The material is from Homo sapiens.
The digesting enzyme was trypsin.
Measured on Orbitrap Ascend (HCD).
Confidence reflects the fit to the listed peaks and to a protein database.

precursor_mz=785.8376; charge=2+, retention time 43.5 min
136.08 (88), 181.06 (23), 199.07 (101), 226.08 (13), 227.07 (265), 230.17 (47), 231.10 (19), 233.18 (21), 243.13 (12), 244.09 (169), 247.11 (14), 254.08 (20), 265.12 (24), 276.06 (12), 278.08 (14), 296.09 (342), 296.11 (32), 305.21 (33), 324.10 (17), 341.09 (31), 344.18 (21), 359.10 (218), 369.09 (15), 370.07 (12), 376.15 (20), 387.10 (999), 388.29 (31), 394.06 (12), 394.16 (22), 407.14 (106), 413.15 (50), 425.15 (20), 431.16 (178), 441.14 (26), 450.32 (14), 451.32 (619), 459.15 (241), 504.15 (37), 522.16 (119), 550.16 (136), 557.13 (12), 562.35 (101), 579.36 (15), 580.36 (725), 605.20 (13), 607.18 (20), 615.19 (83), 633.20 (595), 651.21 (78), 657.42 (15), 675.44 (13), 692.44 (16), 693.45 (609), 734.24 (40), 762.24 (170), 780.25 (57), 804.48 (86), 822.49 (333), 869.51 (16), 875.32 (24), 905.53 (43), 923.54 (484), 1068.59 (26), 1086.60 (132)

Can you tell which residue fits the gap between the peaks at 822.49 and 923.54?
The gap equals 101.05 and corresponds to threonine (T), which has a residue mass of 101.05.

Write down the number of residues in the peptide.
It contains 9 residues.

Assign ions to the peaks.
* 387.10 = b3-H3PO4
* 580.36 = y2
* 451.32 = y1
* 693.45 = y3
* 923.54 = y5
* 822.49 = y4
* 227.07 = b2-H3PO4
* 550.16 = b4-H3PO4
* 1086.60 = y6
* 407.14 = internal C[Carbamidomethyl]YT-H2O
* 562.35 = y2-H2O
* 136.08 = imm. Y
* 804.48 = y4-H2O
* 651.21 = b5-H3PO4
* 780.25 = b6-H3PO4
* 905.53 = y5-H2O
* 305.21 = tag ion
* 296.11 = internal C[Carbamidomethyl]Y-CO
* 1068.59 = y6-H2O
* 265.12 = internal YT
* 394.16 = internal YTE
* 344.18 = internal TEL
* 376.15 = internal YTE-H2O
* 425.15 = internal C[Carbamidomethyl]YT
* 231.10 = internal TE
* 324.10 = internal C[Carbamidomethyl]Y
* 247.11 = internal YT-H2O
* 675.44 = y3-H2O
* 243.13 = internal EL
* 276.06 = internal DC[Carbamidomethyl]

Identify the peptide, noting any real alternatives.
[Acetyl]-S[Phospho]DC[Carbamidomethyl]YTELEK[TMTpro]
P(correct): 99%
Alternatives: nothing close

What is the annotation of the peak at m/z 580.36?
The peak at m/z 580.36 belongs to y2, i.e. the last 2 residues (EK), charge 1+.

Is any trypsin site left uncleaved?
None present.

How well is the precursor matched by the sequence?
The error is +0.8 ppm relative to the theoretical m/z of 785.8370.

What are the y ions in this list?
y1, y2, y3, y4, y5 and y6.